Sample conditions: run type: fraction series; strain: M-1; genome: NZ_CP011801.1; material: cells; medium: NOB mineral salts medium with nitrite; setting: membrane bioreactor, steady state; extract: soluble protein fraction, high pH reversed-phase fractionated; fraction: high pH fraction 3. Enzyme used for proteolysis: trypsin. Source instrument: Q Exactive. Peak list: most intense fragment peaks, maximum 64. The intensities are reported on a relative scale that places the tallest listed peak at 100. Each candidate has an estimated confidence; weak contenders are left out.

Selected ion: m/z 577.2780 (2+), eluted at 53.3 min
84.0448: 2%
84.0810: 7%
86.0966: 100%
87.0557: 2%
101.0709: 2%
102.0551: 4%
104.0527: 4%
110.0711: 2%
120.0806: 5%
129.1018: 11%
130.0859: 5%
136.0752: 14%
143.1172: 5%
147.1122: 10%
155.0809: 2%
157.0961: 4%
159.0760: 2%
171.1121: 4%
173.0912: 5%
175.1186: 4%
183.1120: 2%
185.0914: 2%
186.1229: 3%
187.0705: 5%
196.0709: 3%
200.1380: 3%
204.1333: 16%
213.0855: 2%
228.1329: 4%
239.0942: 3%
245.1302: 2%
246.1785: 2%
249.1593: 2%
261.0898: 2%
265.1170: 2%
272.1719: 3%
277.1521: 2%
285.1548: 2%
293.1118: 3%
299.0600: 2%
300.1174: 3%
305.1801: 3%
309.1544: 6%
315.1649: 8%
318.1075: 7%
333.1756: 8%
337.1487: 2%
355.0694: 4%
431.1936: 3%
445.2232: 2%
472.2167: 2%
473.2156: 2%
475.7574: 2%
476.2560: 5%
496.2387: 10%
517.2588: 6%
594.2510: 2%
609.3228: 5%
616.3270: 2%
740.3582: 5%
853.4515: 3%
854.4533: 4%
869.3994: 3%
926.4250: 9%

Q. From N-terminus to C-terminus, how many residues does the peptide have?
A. It has 11 residues.

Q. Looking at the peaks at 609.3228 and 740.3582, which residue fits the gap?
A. The observed gap, 131.0354, agrees with the residue mass of methionine (M), 131.0405.

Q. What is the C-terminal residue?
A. K, lysine.

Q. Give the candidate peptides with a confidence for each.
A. GGIGEMLYEGK
Posterior probability: 0.99
Not ruled out: n/a

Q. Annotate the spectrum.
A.
147.1122,y1
204.1333,y2
333.1756,y3
496.2387,y4
609.3228,y5
740.3582,y6
869.3994,y7
926.4250,y8
228.1329,b3
285.1548,b4
129.1018,y1-H2O
130.0859,y1-NH3
186.1229,y2-H2O
315.1649,y3-H2O
87.0557,a2
200.1380,a3
143.1172,int GI-CO
159.0760,int GE-CO
171.1121,int GI
187.0705,int GE
245.1302,int ML
249.1593,int LY-CO
261.0898,int EM
265.1170,int YE-CO
277.1521,int LY
293.1118,int YE
431.1936,int IGEM
84.0448,immonium E-H2O
84.0810,immonium K-NH3
86.0966,immonium L/I
102.0551,immonium E
104.0527,immonium M
136.0752,immonium Y

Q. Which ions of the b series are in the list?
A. b3 and b4.

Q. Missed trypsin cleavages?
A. No.

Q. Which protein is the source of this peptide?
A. Phosphoribosylaminoimidazole-succinocarboxamide synthase (purC, A0A0K2G9W0), residues 2 to 12.